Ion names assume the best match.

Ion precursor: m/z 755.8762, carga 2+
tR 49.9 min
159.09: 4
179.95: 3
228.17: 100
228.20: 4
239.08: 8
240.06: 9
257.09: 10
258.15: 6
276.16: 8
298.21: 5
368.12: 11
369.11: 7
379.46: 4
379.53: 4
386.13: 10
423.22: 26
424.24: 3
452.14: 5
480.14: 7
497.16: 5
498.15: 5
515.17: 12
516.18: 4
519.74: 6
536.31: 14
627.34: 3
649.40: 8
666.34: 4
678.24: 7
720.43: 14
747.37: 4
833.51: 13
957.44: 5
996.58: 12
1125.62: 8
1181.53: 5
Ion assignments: 276.16 is y2 | 423.22 is y3 | 536.31 is y4 | 649.40 is y5 | 720.43 is y6 | 833.51 is y7 | 996.58 is y8 | 1125.62 is y9 | 257.09 is b2 | 386.13 is b3 | 515.17 is b4 | 678.24 is b5 | 258.15 is y2-H2O | 239.08 is b2-H2O | 240.06 is b2-NH3 | 368.12 is b3-H2O | 369.11 is b3-NH3 | 497.16 is b4-H2O | 498.15 is b4-NH3 | 957.44 is b8-H2O | 747.37 is precursor-NH3++ | 298.21 is internal LAL
Proposed sequence: (+27.99)-NNEEYLALIFEK - 65%
Measured neutral mass: 1509.738 Da

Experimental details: Species of origin: Equus caballus. The enzyme used for digestion was trypsin. Instrument: Q Exactive HF (fragmentation by HCD).